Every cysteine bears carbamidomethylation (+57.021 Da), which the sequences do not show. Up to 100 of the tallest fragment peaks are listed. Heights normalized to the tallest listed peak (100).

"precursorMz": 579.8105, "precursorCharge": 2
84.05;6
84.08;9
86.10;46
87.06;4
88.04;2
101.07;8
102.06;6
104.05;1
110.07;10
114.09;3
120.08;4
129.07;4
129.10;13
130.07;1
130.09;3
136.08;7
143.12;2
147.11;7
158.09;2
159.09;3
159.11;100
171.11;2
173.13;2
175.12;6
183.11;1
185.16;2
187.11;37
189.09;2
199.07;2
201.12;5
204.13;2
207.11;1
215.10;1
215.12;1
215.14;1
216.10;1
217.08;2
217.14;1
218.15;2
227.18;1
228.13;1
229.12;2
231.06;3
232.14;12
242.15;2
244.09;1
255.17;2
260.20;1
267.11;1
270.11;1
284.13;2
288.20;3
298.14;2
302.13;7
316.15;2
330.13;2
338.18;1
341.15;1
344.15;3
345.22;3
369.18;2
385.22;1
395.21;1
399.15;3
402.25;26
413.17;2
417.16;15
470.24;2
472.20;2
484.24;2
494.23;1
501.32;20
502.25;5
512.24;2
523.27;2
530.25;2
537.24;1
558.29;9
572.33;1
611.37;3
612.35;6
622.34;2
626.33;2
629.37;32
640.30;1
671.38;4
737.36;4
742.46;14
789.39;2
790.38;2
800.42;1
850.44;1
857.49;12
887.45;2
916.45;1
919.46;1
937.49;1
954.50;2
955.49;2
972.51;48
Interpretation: SVDDIQVGIGR
Confidence: very high
Chemical formula: C48H83N15O18; Precursor error: +2.1 ppm; Matched intensity: 73%; Taxon: Photorhabdus laumondii
Peak labels:
84.05	immonium Q-NH3
86.10	immonium L/I
88.04	immonium D
101.07	immonium Q
143.12	int GI-CO
158.09	y1-NH3
159.11	a2
171.11	int GI
175.12	y1
187.11	b2
201.12	int DI-CO
215.10	int VD
215.12	y2-NH3
228.13	int QV
229.12	int DI
231.06	int DD
232.14	y2
242.15	int IQ
284.13	b3-H2O
302.13	b3
330.13	int VDD
344.15	int DDI
345.22	y3
385.22	y4-NH3
399.15	b4-H2O
402.25	y4
417.16	b4
472.20	int DDIQ
501.32	y5
502.25	a5
512.24	b5-H2O
530.25	b5
612.35	y6-NH3
629.37	y6
640.30	b6-H2O
742.46	y7
857.49	y8
954.50	y9-H2O
955.49	y9-NH3
972.51	y9

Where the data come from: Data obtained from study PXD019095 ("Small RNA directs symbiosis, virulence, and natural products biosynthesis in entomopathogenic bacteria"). Species sampled: Photorhabdus laumondii. Digested with trypsin. Acquisition was done on Q Exactive.